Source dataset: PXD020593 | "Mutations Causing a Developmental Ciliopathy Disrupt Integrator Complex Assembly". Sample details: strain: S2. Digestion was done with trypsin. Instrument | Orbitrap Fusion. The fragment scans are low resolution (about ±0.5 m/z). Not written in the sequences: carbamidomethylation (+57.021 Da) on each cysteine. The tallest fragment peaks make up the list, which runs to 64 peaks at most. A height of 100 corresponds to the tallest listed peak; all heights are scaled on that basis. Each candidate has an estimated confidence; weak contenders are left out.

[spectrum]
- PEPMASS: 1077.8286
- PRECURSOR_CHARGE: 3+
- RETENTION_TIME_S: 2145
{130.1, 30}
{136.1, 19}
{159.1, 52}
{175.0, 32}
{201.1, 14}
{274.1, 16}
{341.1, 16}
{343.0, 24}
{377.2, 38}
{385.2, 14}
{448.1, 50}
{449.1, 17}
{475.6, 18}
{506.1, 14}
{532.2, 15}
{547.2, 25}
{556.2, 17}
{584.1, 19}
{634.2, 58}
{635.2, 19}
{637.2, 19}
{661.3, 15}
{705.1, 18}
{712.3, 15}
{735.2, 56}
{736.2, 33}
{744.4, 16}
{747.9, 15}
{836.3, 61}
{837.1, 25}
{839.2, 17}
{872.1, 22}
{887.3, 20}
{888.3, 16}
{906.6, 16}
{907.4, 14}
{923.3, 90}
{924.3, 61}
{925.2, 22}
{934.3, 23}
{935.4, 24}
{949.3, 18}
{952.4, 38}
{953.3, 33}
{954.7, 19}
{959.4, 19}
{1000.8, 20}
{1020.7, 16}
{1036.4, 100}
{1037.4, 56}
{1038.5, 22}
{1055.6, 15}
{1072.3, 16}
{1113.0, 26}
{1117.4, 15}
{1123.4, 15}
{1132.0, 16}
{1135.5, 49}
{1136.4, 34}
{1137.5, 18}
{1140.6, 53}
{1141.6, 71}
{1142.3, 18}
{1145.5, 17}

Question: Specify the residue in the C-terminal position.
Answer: R, that is, arginine.

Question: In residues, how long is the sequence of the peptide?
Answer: The peptide is 29 residues long.

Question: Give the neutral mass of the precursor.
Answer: Mass (neutral) 3230.464 Da, computed as (m/z − 1.00728) × 3.

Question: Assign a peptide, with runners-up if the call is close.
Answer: WSSYISEVPDQGWCGASWVLSTTSVASDR (firm, 99%)

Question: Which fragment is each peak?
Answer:
- imm(Y), 136.1
- imm(W), 159.1
- y1, 175.0
- b2 or y5(2+), 274.1
- b3-H2O, 343.0
- y3, 377.2
- y4, 448.1
- y4 13C, 449.1
- b4-H2O, 506.1
- y5, 547.2
- y6, 634.2
- y6 13C, 635.2
- b5, 637.2
- y12(2+), 661.3
- y7, 735.2
- y7 13C, 736.2
- y8, 836.3
- y8 13C, 837.1
- b14-H2O(2+), 839.2
- y9, 923.3
- y9 13C, 924.3
- b8-H2O, 934.3
- b8, 952.4
- y10, 1036.4
- y10 13C, 1037.4
- y11, 1135.5
- y11 13C, 1136.4
- y21(2+), 1140.6

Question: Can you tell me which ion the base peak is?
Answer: You are looking at y10 at m/z 1036.4, which corresponds to the last 10 residues (LSTTSVASDR), charge 1+.

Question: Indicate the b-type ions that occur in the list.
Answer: b5 and b8.